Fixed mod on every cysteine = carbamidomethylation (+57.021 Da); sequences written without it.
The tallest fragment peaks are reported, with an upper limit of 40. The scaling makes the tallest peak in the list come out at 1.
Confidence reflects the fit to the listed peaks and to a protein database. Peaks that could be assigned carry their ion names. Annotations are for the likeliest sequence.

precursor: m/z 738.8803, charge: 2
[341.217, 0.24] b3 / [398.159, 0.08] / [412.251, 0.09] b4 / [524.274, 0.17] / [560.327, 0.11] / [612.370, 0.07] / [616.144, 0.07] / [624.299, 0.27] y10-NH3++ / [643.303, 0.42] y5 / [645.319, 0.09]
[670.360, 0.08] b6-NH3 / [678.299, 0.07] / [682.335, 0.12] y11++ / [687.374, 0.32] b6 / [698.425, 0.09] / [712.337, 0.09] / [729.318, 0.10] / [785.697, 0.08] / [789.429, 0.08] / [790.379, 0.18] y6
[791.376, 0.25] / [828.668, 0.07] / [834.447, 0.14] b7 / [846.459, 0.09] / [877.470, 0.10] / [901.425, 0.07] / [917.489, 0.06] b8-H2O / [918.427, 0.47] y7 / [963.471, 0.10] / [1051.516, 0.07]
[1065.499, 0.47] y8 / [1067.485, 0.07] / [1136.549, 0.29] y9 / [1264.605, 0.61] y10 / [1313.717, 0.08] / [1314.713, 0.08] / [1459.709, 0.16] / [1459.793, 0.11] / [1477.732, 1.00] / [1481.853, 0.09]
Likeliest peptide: LVQAFQFTDK(+86.04)HG (prob. 90%)
Monoisotopic mass: 1475.7409 Da
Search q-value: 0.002
Cleavage: one end was not made by the enzyme
Order taken from the database: T8-G12

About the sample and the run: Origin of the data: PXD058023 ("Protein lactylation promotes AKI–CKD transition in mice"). The sample originates from Mus musculus. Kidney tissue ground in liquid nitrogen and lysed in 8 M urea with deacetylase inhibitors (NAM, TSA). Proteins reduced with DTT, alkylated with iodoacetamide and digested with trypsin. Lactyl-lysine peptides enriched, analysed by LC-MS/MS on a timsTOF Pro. Experimental condition: material: kidney. Cleavage enzyme: trypsin. Acquisition was done on timsTOF Pro. Note that fragments of known charge are reported as if singly charged.